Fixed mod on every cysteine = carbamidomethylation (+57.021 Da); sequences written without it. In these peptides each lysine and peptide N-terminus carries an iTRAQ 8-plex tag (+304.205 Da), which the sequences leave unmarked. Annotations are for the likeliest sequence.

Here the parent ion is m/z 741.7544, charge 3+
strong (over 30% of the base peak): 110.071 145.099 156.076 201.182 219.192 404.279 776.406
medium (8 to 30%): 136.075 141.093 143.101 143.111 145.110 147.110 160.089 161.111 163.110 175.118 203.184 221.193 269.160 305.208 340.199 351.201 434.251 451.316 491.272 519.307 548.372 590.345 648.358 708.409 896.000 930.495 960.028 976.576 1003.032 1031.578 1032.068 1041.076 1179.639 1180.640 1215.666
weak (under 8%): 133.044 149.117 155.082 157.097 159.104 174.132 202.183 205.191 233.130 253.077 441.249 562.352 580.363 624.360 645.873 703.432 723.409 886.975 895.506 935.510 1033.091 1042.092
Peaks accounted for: [(451.316, "y(1) +K"), (580.363, "y(2) +E"), (976.576, "y(6)"), (645.873, "y(9) 2+ +SAR"), (895.506, "y(14) 2+"), (434.251, "b(1) +E"), (491.272, "b(2) +G"), (590.345, "b(3) +V"), (703.432, "b(4) +I"), (624.360, "b(9) 2+"), (886.975, "b(14) 2+"), (562.352, "a(3)"), (896.000, "y(14) 2+ 13C")]
Best hit: EGVITESARPEGLEK
Conf.: good
Next best: none in contention
Modifications: only the fixed ones
Molecular formula: C82[13C]14H163N25[15N]2O32
Calculated monoisotopic mass: 2222.2368 Da
Error: +2.1 ppm
Backbone bonds with an ion: 8 of 14
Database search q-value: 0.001
Measured neutral mass: 2222.241 Da

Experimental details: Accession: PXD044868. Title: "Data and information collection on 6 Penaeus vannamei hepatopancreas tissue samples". In terms of species, the sample is from Penaeus vannamei. Sample details: material: hepatopancreas; treatment: white spot syndrome virus infection; time: 12 h post infection. Digestion protease: trypsin. Measured on Q Exactive HF.